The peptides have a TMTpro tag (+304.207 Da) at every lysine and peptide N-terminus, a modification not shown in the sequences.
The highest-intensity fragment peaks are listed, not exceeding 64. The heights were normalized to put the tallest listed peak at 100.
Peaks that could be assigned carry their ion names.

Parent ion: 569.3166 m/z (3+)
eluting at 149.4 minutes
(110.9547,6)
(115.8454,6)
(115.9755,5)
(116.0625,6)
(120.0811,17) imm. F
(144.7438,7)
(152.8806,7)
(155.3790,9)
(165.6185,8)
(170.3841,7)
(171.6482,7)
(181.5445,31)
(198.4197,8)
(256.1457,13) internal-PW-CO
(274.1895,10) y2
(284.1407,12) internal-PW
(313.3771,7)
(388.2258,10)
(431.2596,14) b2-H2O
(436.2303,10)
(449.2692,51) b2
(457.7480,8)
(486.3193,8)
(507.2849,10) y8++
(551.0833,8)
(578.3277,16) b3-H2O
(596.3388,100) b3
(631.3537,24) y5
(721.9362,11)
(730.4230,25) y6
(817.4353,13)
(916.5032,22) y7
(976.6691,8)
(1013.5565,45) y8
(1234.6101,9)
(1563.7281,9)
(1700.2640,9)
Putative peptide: GSFPPWVQQTRV, 99%
Modified residues: only the fixed ones
Molecular formula: C73[13C]7H121N19[15N]2O20
Monoisotopic mass: 1704.9272 Da
Precursor mass error: +0.4 ppm
Backbone bonds with an ion: 7 of 11
From protein: Synaptic Ras GTPase activating protein 1 homolog (rat) (Syngap1, J3QQ18)
Protein positions: 1297-1308
Taxon: Mus musculus
Measured neutral mass: 1704.928 Da
Order taken from the database: G1-S2, Q8-T10, R11-V12

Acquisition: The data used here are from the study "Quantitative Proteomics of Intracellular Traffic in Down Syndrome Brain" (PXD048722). Biological source: Mus musculus. Sample conditions: strain: Ts65Dn x B6C3F1 offspring; material: cerebral cortex synaptic fraction; extract: Triton-insoluble synaptic fraction. Protease for the digest: trypsin. The data come from Orbitrap Fusion.